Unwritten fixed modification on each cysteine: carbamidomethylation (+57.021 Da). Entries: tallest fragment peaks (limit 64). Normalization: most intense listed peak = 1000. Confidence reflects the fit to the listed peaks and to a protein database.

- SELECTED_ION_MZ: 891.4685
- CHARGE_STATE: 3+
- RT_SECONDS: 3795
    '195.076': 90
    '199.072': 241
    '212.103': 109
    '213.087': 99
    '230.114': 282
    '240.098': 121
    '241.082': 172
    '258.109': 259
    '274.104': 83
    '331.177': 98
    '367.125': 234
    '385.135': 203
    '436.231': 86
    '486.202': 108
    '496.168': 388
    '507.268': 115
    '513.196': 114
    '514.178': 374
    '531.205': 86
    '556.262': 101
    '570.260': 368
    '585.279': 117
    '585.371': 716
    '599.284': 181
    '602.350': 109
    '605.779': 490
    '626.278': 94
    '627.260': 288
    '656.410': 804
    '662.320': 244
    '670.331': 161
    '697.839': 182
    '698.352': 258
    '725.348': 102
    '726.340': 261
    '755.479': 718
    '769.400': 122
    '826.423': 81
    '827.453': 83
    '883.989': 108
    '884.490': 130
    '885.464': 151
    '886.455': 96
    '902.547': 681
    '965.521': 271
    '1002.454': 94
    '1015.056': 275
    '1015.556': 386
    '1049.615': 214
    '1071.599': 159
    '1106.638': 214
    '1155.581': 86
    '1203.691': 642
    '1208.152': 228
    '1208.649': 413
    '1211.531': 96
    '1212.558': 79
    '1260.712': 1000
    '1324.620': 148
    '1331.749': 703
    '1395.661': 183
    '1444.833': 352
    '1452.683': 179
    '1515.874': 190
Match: QEGSEIVYGGHALAGPGFFVAPTVIR
Chance of being right: 99%
Also possible: none found
Molecular formula: C123H186N32O35
Error: +2.9 ppm
Backbone bonds with an ion: 16 of 25
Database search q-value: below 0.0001
Neutral mass: 2671.384 Da
Residues whose order the peaks leave open: Q1-E2, G3-E5, G9-H11, P22-R26
Interpreted peaks: {"212.103": "int GPG", "230.114": "a2", "240.098": "b2-H2O", "241.082": "b2-NH3", "258.109": "b2", "274.104": "int EGS", "385.135": "b4-NH3", "513.196": "b5-H2O", "514.178": "b5-NH3", "531.205": "b5", "570.260": "b11-H2O++", "585.371": "y5", "602.350": "y11++", "605.779": "b12-H2O++", "626.278": "b6-H2O", "627.260": "b6-NH3", "656.410": "y6", "662.320": "b13-H2O++", "697.839": "b14-H2O++", "698.352": "b14-H2O++ isotope", "725.348": "b7-H2O", "755.479": "y7", "883.989": "y18++", "884.490": "y18++ isotope", "885.464": "prec-H2O+++", "902.547": "y8", "965.521": "y19++", "1002.454": "b10-H2O", "1015.056": "y20++", "1015.556": "y20++ isotope", "1049.615": "y9", "1071.599": "y21++", "1106.638": "y10", "1203.691": "y11", "1208.152": "y24++", "1208.649": "y24++ isotope", "1211.531": "b12-NH3", "1260.712": "y12", "1324.620": "b13-NH3", "1331.749": "y13", "1395.661": "b14-NH3", "1444.833": "y14", "1452.683": "b15-NH3", "1515.874": "y15"}

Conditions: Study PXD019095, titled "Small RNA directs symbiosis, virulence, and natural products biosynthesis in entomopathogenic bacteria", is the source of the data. Biological source: Photorhabdus laumondii. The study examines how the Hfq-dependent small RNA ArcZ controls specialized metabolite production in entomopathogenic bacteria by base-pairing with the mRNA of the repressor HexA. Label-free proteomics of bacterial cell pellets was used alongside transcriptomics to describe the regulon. Digestion: trypsin. Instrument of acquisition: Q Exactive.